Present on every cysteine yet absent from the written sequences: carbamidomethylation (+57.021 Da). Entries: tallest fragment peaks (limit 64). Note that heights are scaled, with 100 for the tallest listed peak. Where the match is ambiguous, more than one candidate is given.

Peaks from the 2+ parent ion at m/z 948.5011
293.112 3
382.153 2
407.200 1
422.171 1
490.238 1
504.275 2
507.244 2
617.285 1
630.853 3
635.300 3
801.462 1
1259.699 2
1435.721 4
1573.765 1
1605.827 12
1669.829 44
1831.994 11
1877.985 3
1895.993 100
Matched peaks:
1435.721,y11
1669.829,y13
1605.827,y13-CH4SO
1895.993,precursor
382.153,int. PHM(ox)
Candidate peptides: {"LIPHM(ox)HSIIQYMLQR": "outside chance, 30%", "LIPHMHSIIQYM(ox)LQR": "outside chance, 25%", "none of these": "uncertain, 45%"}
These differ only in where the modification sits.

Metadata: Taxonomy: Mus musculus. Experimental condition: treatment: proximity-dependent biotinylation of Lima1 interactors; extract: anti-biotin antibody enrichment of biotinylated peptides. The peptides come from proteins digested with trypsin. Spectra from timsTOF Pro. These are deconvoluted peaks, so an ion of higher charge, the precursor included, can appear at its 1+ m/z.